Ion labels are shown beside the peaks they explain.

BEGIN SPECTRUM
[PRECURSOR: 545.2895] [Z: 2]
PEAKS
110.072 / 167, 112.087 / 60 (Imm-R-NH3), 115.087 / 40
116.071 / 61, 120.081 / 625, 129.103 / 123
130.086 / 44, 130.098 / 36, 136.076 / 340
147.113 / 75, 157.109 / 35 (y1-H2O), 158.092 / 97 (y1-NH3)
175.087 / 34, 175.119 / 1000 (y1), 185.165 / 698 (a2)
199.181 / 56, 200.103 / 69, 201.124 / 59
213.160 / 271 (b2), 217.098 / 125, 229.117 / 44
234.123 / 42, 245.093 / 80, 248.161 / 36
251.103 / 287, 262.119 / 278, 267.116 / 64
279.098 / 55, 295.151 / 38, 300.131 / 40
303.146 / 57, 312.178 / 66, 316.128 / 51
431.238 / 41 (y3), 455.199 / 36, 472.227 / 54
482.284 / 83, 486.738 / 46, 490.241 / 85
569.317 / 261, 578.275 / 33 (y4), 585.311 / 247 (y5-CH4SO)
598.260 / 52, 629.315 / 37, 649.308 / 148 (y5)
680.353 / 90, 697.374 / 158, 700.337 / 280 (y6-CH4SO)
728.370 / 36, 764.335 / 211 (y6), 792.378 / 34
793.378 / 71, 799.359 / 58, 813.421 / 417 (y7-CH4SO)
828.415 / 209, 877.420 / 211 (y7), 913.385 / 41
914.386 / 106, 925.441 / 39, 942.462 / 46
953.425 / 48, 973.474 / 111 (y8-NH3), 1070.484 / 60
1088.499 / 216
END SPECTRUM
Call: VIIDAM(+15.99)QQR
Probability correct: 99%
PTMs: oxidation on M6
Formula: C45H80N14O15S
Calculated monoisotopic mass: 1088.5648 Da
Precursor mass error: -0.4 ppm
Backbone bonds with an ion: 6 of 8

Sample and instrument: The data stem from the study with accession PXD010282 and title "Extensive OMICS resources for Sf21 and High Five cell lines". Species in the dataset: Spodoptera frugiperda and Trichoplusia ni. Sample conditions: strain: Sf21; material: cells; extract: tryptic peptides, high pH reversed-phase prefractionated; method: MaxQuant Andromeda peak list, HCD FTMS. Proteolysis was carried out with trypsin. Note that fragments of known charge are reported as if singly charged.